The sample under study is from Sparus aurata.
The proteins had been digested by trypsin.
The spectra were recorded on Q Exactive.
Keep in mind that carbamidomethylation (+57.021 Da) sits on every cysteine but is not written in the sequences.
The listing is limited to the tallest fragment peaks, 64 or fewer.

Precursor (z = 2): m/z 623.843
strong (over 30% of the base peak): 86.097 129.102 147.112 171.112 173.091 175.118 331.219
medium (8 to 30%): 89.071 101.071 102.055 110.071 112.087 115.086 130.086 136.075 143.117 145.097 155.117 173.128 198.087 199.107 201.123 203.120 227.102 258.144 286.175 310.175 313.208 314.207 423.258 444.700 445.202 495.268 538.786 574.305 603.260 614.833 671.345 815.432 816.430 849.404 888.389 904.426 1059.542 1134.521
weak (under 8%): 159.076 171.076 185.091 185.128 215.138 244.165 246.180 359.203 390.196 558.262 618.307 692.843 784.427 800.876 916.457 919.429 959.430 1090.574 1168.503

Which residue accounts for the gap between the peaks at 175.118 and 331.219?
The observed gap, 156.101, agrees with the residue mass of arginine (R), 156.101.

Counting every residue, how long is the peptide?
It contains 11 residues.

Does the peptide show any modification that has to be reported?
No.

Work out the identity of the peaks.
175.12 is y1 +R, 331.22 is y2 +R, 495.27 is y8++, 538.79 is y9++ +S, 574.31 is y10++ +A, 171.11 is b2 +VA, 258.14 is b3 +S, 916.46 is b9, 313.21 is y2-H2O, 558.26 is y4-NH3, 671.35 is y5-NH3, 784.43 is y6-NH3, 1059.54 is y9-NH3, 143.12 is a2, 614.83 is precursor-H2O++, 86.10 is immonium L/I, 102.06 is immonium E, 112.09 is immonium R-NH3

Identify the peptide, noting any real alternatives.
  VASSTLLEDRR, near certain

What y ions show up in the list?
y1, y2, y8, y9 and y10.

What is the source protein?
General vesicular transport factor p115 (USO1, A0A671WUZ8), residues 30 to 40.

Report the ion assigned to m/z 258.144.
The ion b3 accounts for m/z 258.144: the first 3 residues (VAS), charge 1+.

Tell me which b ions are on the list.
b2, b3 and b9.